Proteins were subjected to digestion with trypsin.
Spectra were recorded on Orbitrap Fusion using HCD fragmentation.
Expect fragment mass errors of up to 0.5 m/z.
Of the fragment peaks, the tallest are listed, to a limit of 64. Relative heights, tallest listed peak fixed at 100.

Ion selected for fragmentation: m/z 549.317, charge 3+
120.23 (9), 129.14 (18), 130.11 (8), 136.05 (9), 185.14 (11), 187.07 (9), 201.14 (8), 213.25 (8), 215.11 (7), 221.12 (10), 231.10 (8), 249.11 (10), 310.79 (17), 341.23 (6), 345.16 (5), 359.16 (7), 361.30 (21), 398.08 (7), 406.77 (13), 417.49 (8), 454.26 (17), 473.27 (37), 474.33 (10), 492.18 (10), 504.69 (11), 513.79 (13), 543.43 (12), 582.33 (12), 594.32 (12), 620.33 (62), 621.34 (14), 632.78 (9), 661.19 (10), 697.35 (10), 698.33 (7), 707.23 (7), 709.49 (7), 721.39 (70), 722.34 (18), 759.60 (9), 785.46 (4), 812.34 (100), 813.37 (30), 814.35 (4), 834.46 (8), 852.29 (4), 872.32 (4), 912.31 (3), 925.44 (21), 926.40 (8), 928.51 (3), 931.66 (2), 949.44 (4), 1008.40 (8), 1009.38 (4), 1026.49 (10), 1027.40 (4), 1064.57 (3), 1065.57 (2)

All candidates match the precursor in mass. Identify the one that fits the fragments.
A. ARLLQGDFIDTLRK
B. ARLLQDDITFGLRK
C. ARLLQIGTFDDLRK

(B)

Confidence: high
Interpreted peaks:
mz,ion
473.27,y_4
620.33,y_5
310.79,y_5^2
721.39,y_6
361.30,y_6^2
834.46,y_7
949.44,y_8
1064.57,y_9
341.23,b_3
454.26,b_4
582.33,b_5
697.35,b_6
812.34,b_7
406.77,b_7^2
925.44,b_8
1026.49,b_9
513.79,b_9^2
129.14,y_1-H2O
504.69,b_9-H2O^2
543.43,p-H2O^3
474.33,y_4+i
621.34,y_5+i
722.34,y_6+i
813.37,b_7+i
926.40,b_8+i
1027.40,b_9+i
1065.57,y_9+i